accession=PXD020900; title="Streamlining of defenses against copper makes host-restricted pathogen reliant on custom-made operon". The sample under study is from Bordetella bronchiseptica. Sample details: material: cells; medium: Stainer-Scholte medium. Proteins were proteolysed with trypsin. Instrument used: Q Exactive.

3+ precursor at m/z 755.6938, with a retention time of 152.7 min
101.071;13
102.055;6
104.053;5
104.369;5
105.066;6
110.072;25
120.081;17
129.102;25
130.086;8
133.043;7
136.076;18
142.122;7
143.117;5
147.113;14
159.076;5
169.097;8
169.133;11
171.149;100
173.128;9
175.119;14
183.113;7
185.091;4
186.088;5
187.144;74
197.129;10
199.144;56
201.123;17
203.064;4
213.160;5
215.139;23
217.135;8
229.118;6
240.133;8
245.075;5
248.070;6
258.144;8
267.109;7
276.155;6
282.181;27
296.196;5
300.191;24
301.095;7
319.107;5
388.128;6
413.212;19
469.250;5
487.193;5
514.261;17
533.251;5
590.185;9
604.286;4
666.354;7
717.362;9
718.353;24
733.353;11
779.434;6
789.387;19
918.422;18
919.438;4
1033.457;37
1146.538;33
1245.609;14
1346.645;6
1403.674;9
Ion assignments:
* 147.113 = y1 +K
* 276.155 = y2 +E
* 413.212 = y3 +H
* 514.261 = y4 +T
* 718.353 = y6 +GF
* 789.387 = y7 +A
* 918.422 = y8 +E
* 1033.457 = y9 +D
* 1146.538 = y10 +I
* 1245.609 = y11 +V
* 1346.645 = y12 +T
* 1403.674 = y13 +G
* 199.144 = b2 +VV
* 300.191 = b3 +T
* 129.102 = y1-H2O
* 130.086 = y1-NH3
* 258.144 = y2-H2O
* 282.181 = b3-H2O
* 171.149 = a2
* 159.076 = int GT
* 173.128 = int VT-CO
* 183.113 = int VT-H2O
* 187.144 = int TI-CO
* 197.129 = int TI-H2O
* 201.123 = int VT
* 203.064 = int SD
* 213.160 = int VI
* 215.139 = int TI
* 229.118 = int ID
* 245.075 = int DE
* 248.070 = int SC(cam)
* 267.109 = int HE
* 301.095 = int C(cam)GT-H2O
* 319.107 = int C(cam)GT
* 102.055 = immonium E
* 110.072 = immonium H
* 120.081 = immonium F
* 133.043 = immonium C(cam)
Match: VVTISDSC(cam)GTVIDEAGFTHEK
Match probability: 99%
Next best: none close
Modified residues: carbamidomethylation on C8; Formula: C96H153N25O36S; Precursor error: -1.5 ppm; Bond coverage: 14 of 20; Source protein: Glutamate dehydrogenase (L490_4359, A0ABR4RMG0); Location: 257-277; Observed mass: 2264.060 Da; Order taken from the database: I4-C8, G16-F17